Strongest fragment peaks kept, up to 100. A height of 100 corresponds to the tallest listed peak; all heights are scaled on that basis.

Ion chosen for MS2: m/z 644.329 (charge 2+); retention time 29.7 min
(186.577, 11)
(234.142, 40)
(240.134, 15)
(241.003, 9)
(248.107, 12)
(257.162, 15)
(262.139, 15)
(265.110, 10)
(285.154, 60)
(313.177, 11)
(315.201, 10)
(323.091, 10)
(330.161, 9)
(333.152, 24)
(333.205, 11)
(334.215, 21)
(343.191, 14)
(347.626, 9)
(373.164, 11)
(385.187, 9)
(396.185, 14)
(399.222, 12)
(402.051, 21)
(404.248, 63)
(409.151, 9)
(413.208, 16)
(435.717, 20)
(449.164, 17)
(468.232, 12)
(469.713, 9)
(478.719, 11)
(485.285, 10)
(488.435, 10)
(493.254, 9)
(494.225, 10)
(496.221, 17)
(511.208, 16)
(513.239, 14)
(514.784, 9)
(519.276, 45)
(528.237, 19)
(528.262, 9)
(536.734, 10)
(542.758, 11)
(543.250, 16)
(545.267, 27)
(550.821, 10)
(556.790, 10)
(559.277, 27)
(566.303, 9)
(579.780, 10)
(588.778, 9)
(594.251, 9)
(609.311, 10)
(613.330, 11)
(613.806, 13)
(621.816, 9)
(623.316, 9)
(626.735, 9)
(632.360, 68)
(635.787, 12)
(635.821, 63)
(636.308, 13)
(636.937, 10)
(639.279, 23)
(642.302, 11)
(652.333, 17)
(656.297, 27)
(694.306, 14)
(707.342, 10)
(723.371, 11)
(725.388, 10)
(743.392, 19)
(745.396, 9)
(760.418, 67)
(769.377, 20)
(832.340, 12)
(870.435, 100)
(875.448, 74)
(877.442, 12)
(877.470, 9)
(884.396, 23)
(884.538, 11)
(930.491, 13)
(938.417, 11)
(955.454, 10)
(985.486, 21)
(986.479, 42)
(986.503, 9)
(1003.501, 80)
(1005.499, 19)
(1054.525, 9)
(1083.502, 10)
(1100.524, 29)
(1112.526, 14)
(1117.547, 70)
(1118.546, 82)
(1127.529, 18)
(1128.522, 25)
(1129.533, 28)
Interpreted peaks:
234.142,y(2) +SK
404.248,y(4) +AV
519.276,y(5) +D
632.360,y(6) +L
760.418,y(7) +Q
875.448,y(8) +D
1003.501,y(9) +Q
1117.547,y(10) +N
559.277,y(10)++
285.154,b(2) +(cam)-LN
413.208,b(3) +Q
528.237,b(4) +D
656.297,b(5) +Q
769.377,b(6) +L
884.396,b(7) +D
955.454,b(8) +A
1054.525,b(9) +V
315.201,y(3)-H2O
743.392,y(7)-NH3
985.486,y(9)-H2O
986.479,y(9)-NH3
493.254,y(9)-H2O++
1100.524,y(10)-NH3
396.185,b(3)-NH3
511.208,b(4)-NH3
639.279,b(5)-NH3
938.417,b(8)-NH3
257.162,a(2)
635.821,prec-NH3++
399.222,internal LDAV
1118.546,y(10) isotope
Best match: (cam)-LNQDQLDAVSK (65%)
Observed mass: 1286.643 Da

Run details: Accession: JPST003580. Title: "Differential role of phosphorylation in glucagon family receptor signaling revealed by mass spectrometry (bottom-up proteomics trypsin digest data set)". Species sampled: Homo sapiens. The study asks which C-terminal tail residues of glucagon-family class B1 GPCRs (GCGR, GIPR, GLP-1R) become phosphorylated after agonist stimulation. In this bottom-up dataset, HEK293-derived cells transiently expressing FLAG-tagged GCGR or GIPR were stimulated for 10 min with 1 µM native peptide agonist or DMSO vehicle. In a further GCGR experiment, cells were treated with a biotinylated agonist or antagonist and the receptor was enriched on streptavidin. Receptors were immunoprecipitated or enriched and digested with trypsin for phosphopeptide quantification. Protein cleavage by trypsin.